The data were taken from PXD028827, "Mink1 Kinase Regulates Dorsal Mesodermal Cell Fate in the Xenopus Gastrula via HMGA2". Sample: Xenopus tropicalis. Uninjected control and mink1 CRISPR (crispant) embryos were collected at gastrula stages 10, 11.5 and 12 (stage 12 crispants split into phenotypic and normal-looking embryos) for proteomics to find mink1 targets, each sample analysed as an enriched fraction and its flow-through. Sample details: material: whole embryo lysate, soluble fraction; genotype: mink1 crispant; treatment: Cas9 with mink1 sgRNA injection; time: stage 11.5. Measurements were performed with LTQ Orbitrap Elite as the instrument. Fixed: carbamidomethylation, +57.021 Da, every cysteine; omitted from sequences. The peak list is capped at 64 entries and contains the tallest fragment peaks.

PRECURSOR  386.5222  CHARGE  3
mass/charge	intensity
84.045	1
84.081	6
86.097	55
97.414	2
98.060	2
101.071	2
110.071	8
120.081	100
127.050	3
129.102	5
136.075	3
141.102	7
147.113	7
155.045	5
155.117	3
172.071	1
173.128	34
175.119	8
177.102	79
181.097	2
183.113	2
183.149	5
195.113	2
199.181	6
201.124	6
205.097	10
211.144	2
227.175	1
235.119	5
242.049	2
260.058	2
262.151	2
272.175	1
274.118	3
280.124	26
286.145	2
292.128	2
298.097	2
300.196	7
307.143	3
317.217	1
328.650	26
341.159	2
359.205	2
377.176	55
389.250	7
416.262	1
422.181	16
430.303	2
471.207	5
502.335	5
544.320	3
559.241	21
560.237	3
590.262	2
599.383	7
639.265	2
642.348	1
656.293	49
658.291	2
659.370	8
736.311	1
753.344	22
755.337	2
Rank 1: GFSLPPHCSR
P(correct): 0.99
Modified residues: only the fixed ones
Molecular formula: C50H76N16O14S
Calculated mass: 1156.5448 Da
Residues whose order the peaks leave open: G1-F2
Explained peaks: 120.081 is Imm-F, 177.102 is a2+, 377.176 is y6++, 86.097 is Imm-L/I, 656.293 is y5+, 173.128 is int. SL-CO, 280.124 is y4++, 328.650 is y5++, 753.344 is y6+, 559.241 is y4+, 422.181 is y3+, 205.097 is b2+, 110.071 is Imm-H, 175.119 is y1+, 201.124 is int. SL, 183.149 is int. LP-CO, 235.119 is int. PH, 274.118 is b3-H2O+, 560.237 is y4+ iso1, 639.265 is y5-NH3+, 195.113 is int. PP, 292.128 is b3+, 183.113 is int. SL-H2O, 298.097 is int. HC, 211.144 is int. LP, 262.151 is y2+